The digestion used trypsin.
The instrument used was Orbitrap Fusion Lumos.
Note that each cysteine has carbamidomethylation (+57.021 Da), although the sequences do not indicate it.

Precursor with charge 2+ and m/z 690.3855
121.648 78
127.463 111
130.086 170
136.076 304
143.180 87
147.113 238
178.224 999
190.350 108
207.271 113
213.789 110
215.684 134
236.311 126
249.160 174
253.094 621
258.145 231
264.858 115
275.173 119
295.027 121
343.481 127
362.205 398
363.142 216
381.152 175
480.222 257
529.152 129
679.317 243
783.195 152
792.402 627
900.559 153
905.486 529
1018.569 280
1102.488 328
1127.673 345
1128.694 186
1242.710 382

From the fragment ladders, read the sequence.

With a charge of 2+, the precursor at m/z 690.3855 amounts to 1378.756 Da as a neutral molecule.

The y series is read from the C-terminus and starts from water plus a proton (19.018):
y1 147.113: +128.095 = K
y2 275.173: +128.060 = Q
y3 362.205: +87.032 = S
y 900.559: +538.354 = an unassigned stretch
y 1127.673: +227.114 = tentatively L/I + N, or Q + V, order unknown
y 1242.710: +115.037 = D
Whole peptide (MH+) minus the last y ion: 137.05 = H

For the b series, read from the N-terminus and start from a proton (1.007):
b2 253.094: +252.087 = tentatively D + H, order unknown
b3 381.152: +128.058 = Q
b4 480.222: +99.070 = V
b6 679.317: +199.095 = tentatively A + Q, order unknown
b7 792.402: +113.085 = L/I
b8 905.486: +113.084 = L/I
b9 1018.569: +113.083 = L/I
From the last b ion to the whole peptide (MH+ - H2O): 343.18 = an unassigned stretch

These singly charged ions give only part of the sequence: HDQV<199.095>LLLSQK. Read L as L or I.

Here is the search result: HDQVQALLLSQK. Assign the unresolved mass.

199.095: QA, 199.096 by calculation
Peptide mass: 1378.757 Da (calculated).

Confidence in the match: 99%
Assigned peaks: 130.086 [y1-NH3], 147.113 [y1], 253.094 [b2], 258.145 [y2-NH3], 275.173 [y2], 362.205 [y3], 363.142 [b3-H2O], 381.152 [b3], 480.222 [b4], 679.317 [b6], 792.402 [b7], 900.559 [y8], 905.486 [b8], 1018.569 [b9], 1127.673 [y10], 1242.710 [y11]